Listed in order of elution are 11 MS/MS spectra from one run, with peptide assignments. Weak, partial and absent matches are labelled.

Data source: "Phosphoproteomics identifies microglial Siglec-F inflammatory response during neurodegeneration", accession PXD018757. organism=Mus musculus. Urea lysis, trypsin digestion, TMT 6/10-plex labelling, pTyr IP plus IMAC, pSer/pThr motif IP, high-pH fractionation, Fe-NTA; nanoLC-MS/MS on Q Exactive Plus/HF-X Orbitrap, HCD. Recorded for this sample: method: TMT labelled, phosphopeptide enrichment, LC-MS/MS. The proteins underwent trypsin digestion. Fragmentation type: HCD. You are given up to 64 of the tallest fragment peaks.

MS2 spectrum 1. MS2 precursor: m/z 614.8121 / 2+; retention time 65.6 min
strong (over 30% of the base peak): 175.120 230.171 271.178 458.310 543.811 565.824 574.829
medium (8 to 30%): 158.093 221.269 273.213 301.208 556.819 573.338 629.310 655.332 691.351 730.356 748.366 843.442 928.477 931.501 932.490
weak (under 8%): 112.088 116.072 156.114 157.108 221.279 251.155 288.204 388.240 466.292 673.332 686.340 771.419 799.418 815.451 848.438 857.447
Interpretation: [TMT6plex]-ASTS[Phospho]DGILR
Conf.: weak
Could also be: [TMT6plex]-AST[Phospho]SDGILR - weak
Protein: Rho-related BTB domain-containing protein 2 (Rhobtb2, Q91V93)
Peak identities under the best match:
y1: 175.12
y2: 288.20
y4: 458.31
y5: 573.34
b1: 301.21
b2: 388.24
y1-H2O: 157.11
y1-NH3: 158.09
y2-NH3: 271.18
b5-H3PO4: 673.33
b6-H3PO4: 730.36
b7-H3PO4: 843.44
a1: 273.21
precursor-H3PO4++: 565.82
imm(R-NH3): 112.09
cleaved tag: 230.17

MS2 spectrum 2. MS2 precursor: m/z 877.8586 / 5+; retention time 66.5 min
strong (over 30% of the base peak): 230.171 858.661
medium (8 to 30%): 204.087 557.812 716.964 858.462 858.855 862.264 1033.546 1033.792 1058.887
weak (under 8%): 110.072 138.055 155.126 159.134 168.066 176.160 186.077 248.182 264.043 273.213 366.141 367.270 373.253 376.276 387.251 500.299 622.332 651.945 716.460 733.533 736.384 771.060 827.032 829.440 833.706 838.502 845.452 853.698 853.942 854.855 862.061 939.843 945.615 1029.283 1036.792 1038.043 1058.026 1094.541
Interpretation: [TMT6plex]-EGK[TMT6plex]PEDEVEPEDEEK[TMT6plex]S[Phospho]DEDEK[TMT6plex]PDK[TMT6plex]K[TMT6plex]
Conf.: very strong
Could also be: none in contention
Protein: Transcription elongation factor A protein-like 3 (Tceal3, Q8R0A5)
Peak identities:
y1: 376.28
y2: 733.53
y2++: 367.27
y4: 945.62
y5++: 651.95
y6++: 716.46
y8++: 838.50
y13+++: 858.46
b3++: 387.25
b5++: 500.30
b6++: 557.81
b7++: 622.33
b9++: 736.38
cleaved tag: 230.17
y6++ M+1: 716.96

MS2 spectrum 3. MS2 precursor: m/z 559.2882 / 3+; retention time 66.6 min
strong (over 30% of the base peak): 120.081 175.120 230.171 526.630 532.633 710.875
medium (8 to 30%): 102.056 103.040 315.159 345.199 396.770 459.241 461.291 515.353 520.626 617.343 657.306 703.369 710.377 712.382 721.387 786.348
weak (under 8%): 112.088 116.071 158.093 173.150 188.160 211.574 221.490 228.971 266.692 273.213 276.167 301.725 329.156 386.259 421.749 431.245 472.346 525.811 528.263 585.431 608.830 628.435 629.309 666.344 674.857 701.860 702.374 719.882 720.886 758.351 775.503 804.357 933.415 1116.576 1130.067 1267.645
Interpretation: [TMT6plex]-DNS[Phospho]EEFLK[TMT6plex]R
Conf.: very strong
Could also be: none in contention
Protein: Ataxin-2 (Atxn2, O70305)
Peak identities:
y1: 175.12
y2++: 266.69
y4++: 396.77
y5++: 461.29
y6++: 525.81
b1: 345.20
b2: 459.24
y1-NH3: 158.09
y2-NH3: 515.35
y3-NH3: 628.44
y4-NH3: 775.50
y8-H3PO4++: 617.34
b3-H3PO4: 528.26
b4-H3PO4: 657.31
b5-H3PO4: 786.35
b6-H3PO4: 933.42
a2: 431.25
precursor-H3PO4+++: 526.63
imm(E): 102.06
imm(R-NH3): 112.09
imm(F): 120.08
cleaved tag: 230.17

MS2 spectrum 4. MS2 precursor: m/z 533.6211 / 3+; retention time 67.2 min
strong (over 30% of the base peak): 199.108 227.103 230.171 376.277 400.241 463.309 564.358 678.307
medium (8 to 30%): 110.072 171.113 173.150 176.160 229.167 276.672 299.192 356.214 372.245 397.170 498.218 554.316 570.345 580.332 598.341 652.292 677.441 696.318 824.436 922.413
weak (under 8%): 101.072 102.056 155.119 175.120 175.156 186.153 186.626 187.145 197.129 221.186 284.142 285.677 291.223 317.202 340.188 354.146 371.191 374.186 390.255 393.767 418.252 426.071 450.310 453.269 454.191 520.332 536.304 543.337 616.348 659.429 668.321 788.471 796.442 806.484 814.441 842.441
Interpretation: [TMT6plex]-ST[Phospho]PTPELTSK[TMT6plex]
Conf.: weak
Could also be: [TMT6plex]-S[Phospho]TPTPELTSK[TMT6plex] - weak
Protein: SH3-containing GRB2-like protein 3-interacting protein 1 (Sgip1, Q8VD37)
Peak identities under the best match:
y1: 376.28
y2: 463.31
y3: 564.36
y4: 677.44
y5: 806.48
b1: 317.20
b2: 498.22
b4: 696.32
b6: 922.41
y4-H2O: 659.43
y5-H2O: 788.47
b2-H3PO4: 400.24
b4-H3PO4: 598.34
b4-H2O: 678.31
b6-H3PO4: 824.44
a4: 668.32
internal PT-CO: 171.11
internal PT: 199.11
internal PE: 227.10
internal PEL: 340.19
imm(E): 102.06
cleaved tag: 230.17

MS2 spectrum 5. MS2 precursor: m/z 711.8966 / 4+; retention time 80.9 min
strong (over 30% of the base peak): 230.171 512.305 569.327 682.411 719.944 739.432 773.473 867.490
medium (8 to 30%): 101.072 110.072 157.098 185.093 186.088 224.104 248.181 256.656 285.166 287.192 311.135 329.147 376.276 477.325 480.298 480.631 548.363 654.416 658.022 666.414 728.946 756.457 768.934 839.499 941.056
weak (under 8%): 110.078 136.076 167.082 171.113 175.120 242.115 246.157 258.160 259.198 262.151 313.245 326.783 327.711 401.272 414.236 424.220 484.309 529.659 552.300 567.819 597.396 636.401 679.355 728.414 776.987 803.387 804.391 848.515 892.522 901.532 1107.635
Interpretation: [TMT6plex]-GPQGLGQPSGSLPAK[TMT6plex]AS[Phospho]PQATK[TMT6plex]
Conf.: very strong
Could also be: none in contention
Protein: Protein bassoon (Bsn, O88737)
Peak identities:
y1: 376.28
y2: 477.33
y3: 548.36
y5: 773.47
y10++: 768.93
b1: 287.19
b3: 512.31
b4: 569.33
b5: 682.41
b6: 739.43
b7: 867.49
y10-H3PO4++: 719.94
y13-H3PO4++: 848.52
b4-NH3: 552.30
a1: 259.20
a3: 484.31
a5: 654.42
a7: 839.50
internal PS-CO: 157.10
internal PS-H2O: 167.08
internal GL: 171.11
internal PS: 185.09
internal QG: 186.09
internal PSG-H2O: 224.10
internal PSG: 242.12
internal PSGS: 329.15
internal PAK[TMT6plex]A: 597.40
imm(Q): 101.07
cleaved tag: 230.17

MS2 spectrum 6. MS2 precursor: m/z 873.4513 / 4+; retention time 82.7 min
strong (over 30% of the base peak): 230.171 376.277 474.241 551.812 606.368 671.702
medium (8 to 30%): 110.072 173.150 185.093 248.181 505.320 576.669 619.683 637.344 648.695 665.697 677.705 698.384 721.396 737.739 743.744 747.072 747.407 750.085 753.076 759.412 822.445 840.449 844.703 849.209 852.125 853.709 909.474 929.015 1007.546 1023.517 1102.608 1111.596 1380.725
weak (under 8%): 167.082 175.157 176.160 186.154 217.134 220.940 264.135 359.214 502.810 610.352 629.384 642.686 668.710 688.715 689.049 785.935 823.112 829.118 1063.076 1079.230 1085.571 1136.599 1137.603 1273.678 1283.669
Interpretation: [TMT6plex]-EDVK[TMT6plex]GDGNPK[TMT6plex]ESS[Phospho]PFINSTDTEK[TMT6plex]
Conf.: moderate
Could also be: [TMT6plex]-EDVK[TMT6plex]GDGNPK[TMT6plex]ES[Phospho]SPFINSTDTEK[TMT6plex] - very weak
Protein: Solute carrier family 12 member 5 (Slc12a5, Q91V14)
Peak identities under the best match:
y1: 376.28
y2: 505.32
y3: 606.37
y4: 721.40
y5: 822.45
y6: 909.47
y7: 1023.52
y8: 1136.60
y9: 1283.67
y10: 1380.73
b1: 359.21
b2: 474.24
b6: 1102.61
b6++: 551.81
b8: 1273.68
b8++: 637.34
b10+++: 576.67
b11++: 929.02
b11+++: 619.68
b12+++: 648.70
internal DVK[TMT6plex]G: 629.38
cleaved tag: 230.17
y8 M+1: 1137.60

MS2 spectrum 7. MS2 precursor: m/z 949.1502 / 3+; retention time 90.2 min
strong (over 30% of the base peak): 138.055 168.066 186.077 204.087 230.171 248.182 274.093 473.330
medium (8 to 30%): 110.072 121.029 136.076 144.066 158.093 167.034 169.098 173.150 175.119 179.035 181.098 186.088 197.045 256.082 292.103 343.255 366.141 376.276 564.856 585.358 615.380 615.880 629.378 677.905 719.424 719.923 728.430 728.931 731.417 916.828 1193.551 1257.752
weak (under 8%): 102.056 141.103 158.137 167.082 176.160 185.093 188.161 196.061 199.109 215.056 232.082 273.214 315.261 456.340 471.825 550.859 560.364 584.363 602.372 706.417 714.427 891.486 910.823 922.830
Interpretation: [TMT6plex]-LLK[TMT6plex]EGEEPTVYS[Phospho]DDEEPK[TMT6plex]
Conf.: moderate
Could also be: [TMT6plex]-LLK[TMT6plex]EGEEPTVY[Phospho]SDDEEPK[TMT6plex] - very weak
Protein: Membrane-associated progesterone receptor component 1 (Pgrmc1, O55022)
Peak identities under the best match:
y1: 376.28
y2: 473.33
y3: 602.37
y4: 731.42
b1: 343.26
b2: 456.34
b4++: 471.83
b6++: 564.86
b7: 1257.75
b7++: 629.38
b8++: 677.91
b9++: 728.43
y3-H2O: 584.36
y8-H3PO4: 1193.55
b9-H2O++: 719.42
a1: 315.26
imm(E): 102.06
imm(Y): 136.08
cleaved tag: 230.17
b9-H2O++ M+1: 719.92
b9++ M+1: 728.93

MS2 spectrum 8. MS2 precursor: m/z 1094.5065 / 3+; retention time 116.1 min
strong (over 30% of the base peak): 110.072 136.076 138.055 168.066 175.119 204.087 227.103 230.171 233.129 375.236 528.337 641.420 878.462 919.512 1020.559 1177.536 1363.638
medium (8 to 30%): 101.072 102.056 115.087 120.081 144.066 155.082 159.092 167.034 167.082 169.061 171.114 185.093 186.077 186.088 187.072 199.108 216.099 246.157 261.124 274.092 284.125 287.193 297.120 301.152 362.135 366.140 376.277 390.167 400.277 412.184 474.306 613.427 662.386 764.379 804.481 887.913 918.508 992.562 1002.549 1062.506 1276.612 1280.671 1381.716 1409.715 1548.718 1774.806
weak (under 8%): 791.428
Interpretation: [TMT6plex]-GIQLYDTPYEPEGQSVDS[Phospho]DSESTVSLR
Conf.: very strong
Could also be: none in contention
Protein: SH2 domain-containing adapter protein B (Shb, Q6PD21)
Peak identities:
y1: 175.12
y3: 375.24
y4: 474.31
y6: 662.39
y7: 791.43
y8: 878.46
b1: 287.19
b2: 400.28
b3: 528.34
b4: 641.42
b5: 804.48
b6: 919.51
b7: 1020.56
b9: 1280.67
b10: 1409.72
y10-H3PO4: 1062.51
y11-H3PO4: 1177.54
y12-H3PO4: 1276.61
y13-H3PO4: 1363.64
y15-H3PO4: 1548.72
y17-H3PO4: 1774.81
y17-H3PO4++: 887.91
b7-H2O: 1002.55
a4: 613.43
a7: 992.56
a10: 1381.72
internal EG-H2O: 169.06
internal TP-CO: 171.11
internal GQ: 186.09
internal EG: 187.07
internal TP: 199.11
internal QS: 216.10
internal EP: 227.10
internal PY-CO: 233.13
internal PY: 261.12
internal PEG: 284.13
internal PYE: 390.17
internal PEGQ: 412.18
imm(Q): 101.07
imm(E): 102.06
imm(Y): 136.08
cleaved tag: 230.17

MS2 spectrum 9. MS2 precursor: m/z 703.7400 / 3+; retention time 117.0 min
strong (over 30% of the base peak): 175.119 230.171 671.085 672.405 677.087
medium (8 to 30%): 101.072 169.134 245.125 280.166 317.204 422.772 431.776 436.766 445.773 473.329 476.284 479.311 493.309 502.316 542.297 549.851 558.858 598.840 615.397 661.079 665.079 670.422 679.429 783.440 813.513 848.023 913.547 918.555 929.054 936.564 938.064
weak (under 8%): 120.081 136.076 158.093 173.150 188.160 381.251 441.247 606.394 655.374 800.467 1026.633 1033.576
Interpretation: [TMT6plex]-SS[Phospho]K[TMT6plex]ELLLQPVTISR
Conf.: very strong
Could also be: none in contention
Protein: Actin-related protein 2/3 complex subunit 4 (Arpc4, P59999)
Peak identities:
y1: 175.12
y4: 476.28
y6: 672.41
y7: 800.47
y8: 913.55
y9: 1026.63
y12++: 813.51
b1: 317.20
b5++: 542.30
b6++: 598.84
y1-NH3: 158.09
y2-NH3: 245.13
y7-NH3: 783.44
y13-H3PO4++: 848.02
b4-H3PO4++: 436.77
b5-H3PO4++: 493.31
b6-H3PO4++: 549.85
b7-H3PO4++: 606.39
b8-H3PO4++: 670.42
precursor-H3PO4+++: 671.09
imm(Q): 101.07
cleaved tag: 230.17

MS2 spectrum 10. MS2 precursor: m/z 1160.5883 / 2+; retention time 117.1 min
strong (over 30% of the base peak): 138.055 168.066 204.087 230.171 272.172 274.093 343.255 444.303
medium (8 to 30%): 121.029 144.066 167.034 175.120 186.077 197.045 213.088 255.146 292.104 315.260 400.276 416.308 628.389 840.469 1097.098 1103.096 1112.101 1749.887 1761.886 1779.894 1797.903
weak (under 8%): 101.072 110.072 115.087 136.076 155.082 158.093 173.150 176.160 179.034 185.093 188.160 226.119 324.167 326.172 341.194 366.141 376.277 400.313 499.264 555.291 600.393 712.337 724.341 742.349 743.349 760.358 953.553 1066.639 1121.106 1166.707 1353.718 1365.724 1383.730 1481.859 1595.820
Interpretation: [TMT6plex]-LTPSPDIIVLSDNEASS[Phospho]PR
Conf.: very strong
Could also be: none in contention
Protein: Transcriptional repressor p66-beta (Gatad2b, Q8VHR5)
Peak identities:
y1: 175.12
y2: 272.17
b1: 343.26
b2: 444.30
b4: 628.39
b6: 840.47
b7: 953.55
b8: 1066.64
y1-NH3: 158.09
y2-NH3: 255.15
y3-H3PO4: 341.19
y5-H3PO4: 499.26
y7-H3PO4: 742.35
a1: 315.26
a2: 416.31
a4: 600.39
internal PDI: 326.17
cleaved tag: 230.17

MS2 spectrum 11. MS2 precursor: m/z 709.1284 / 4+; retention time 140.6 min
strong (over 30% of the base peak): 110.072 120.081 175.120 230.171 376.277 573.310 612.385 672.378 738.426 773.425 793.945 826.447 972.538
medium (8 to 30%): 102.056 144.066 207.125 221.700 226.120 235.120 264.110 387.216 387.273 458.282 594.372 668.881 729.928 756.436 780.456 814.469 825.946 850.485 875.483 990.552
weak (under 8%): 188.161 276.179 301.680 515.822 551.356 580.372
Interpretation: [TMT6plex]-IDDVTPM[Oxidation]K[TMT6plex]FELPHGS[Phospho]PQLVR
Conf.: very strong
Could also be: none in contention
Protein: Kinase suppressor of Ras 1 (Ksr1, Q61097)
Peak identities:
y1: 175.12
y3: 387.27
y5: 612.39
b2: 458.28
b3: 573.31
b4: 672.38
b5: 773.43
b10++: 825.95
y7-H3PO4: 738.43
y8-H3PO4: 875.48
y9-H3PO4: 972.54
internal PH-CO: 207.13
internal PQ: 226.12
internal PH: 235.12
imm(E): 102.06
imm(H): 110.07
imm(F): 120.08
cleaved tag: 230.17